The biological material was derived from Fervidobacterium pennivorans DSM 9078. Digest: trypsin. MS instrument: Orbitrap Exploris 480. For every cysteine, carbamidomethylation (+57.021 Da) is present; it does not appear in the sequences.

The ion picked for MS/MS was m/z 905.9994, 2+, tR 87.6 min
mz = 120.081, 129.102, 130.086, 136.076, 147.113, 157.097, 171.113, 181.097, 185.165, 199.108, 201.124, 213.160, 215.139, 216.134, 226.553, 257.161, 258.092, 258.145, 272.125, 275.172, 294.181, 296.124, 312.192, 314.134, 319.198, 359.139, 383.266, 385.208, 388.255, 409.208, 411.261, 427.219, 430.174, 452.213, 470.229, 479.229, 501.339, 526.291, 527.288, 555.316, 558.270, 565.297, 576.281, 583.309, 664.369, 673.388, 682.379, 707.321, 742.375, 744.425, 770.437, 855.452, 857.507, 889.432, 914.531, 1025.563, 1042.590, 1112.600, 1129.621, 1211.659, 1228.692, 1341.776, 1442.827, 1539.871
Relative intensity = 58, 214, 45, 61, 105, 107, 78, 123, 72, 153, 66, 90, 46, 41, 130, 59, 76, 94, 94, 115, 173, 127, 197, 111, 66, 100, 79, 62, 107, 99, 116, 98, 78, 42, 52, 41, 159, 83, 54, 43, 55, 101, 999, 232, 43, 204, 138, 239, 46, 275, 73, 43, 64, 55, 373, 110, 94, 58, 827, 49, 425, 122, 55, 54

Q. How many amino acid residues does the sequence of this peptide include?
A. The peptide has 18 residues.

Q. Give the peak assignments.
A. y1 147.113 | y2 275.172 | y3 388.255 | y4 501.339 | y6 673.388 | y7 744.425 | y8 857.507 | y9 914.531 | y10 1042.590 | y11 1129.621 | y12 1228.692 | y13 1341.776 | y14 1442.827 | y15 1539.871 | y15++ 770.437 | b2 157.097 | b3 272.125 | b5 470.229 | b6 583.309 | b7 682.379 | y1-NH3 130.086 | y2-H2O 257.161 | y2-NH3 258.145 | y10-NH3 1025.563 | y11-NH3 1112.600 | y12-NH3 1211.659 | b5-H2O 452.213 | b6-H2O 565.297 | b7-H2O 664.369 | a2 129.102 | a6 555.316 | internal GI 171.113 | internal PT-H2O 181.097 | internal LV-CO 185.165 | internal PT 199.108 | internal LV 213.160 | internal TL 215.139 | internal PTL-H2O 294.181 | internal DPT-H2O 296.124 | internal PTL 312.192 | internal DPT 314.134 | internal PTLV 411.261 | internal DPTL 427.219

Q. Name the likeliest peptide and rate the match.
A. GVDPTLVSQGIAGDLLQK
Confidence: very high, 99%